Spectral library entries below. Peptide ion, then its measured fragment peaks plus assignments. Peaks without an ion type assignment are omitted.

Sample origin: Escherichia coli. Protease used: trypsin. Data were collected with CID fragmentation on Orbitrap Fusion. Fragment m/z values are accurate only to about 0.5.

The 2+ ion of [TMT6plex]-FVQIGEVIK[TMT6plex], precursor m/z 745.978
349.2		14 [a1]
376.3		73 [y1]
377.2		73 [b1]
448.3		14 [a2]
476.3		53 [b2]
489.3		45 [y2]
490.2		20 [y2 M+1]
588.4		42 [y3]
604.3		83 [b3]
717.4		81 [y4]
774.5		95 [y5]
887.7		100 [y6]
903.5		50 [b6]
998.5		29 [y7-NH3]
1002.6		25 [b7]
1015.6		30 [y7]
1114.6		25 [y8]
1115.6		93 [b8]
Confidence: secure

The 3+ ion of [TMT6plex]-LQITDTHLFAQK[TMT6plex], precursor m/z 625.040
343.1		39 [b1]
376.1		46 [y1]
454.2		18 [b2-NH3]
487.2		22 [y2-NH3 or y6^2]
504.3		28 [y2]
519.6		54 [b7^2]
537.2		100 [y7^2]
575.2		45 [y3]
649.7		20 [b9^2]
685.5		76 [b10^2 or b4]
722.3		94 [y4]
749.7		50 [b11^2]
800.4		78 [b5]
835.4		19 [y5]
Confidence: secure

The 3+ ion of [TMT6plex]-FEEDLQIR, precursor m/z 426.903
175.1		16 [y1]
208.7		6 [y3^2]
265.2		18 [y4^2]
288.1		54 [y2]
322.8		15 [y5^2]
387.3		7 [y6^2]
399.2		20 [y3-NH3]
416.3		100 [y3]
432.2		28 [b5^2]
451.8		15 [y7^2]
487.2		22 [b6-H2O^2]
496.2		8 [b6^2]
506.2		26 [b2]
507.0		6 [b2 M+1]
529.3		22 [y4]
543.8		13 [b7-H2O^2]
552.7		13 [b7^2]
635.3		15 [b3]
644.3		14 [y5]
732.3		7 [b4-H2O]
750.3		59 [b4]
751.2		16 [b4 M+1]
Confidence: secure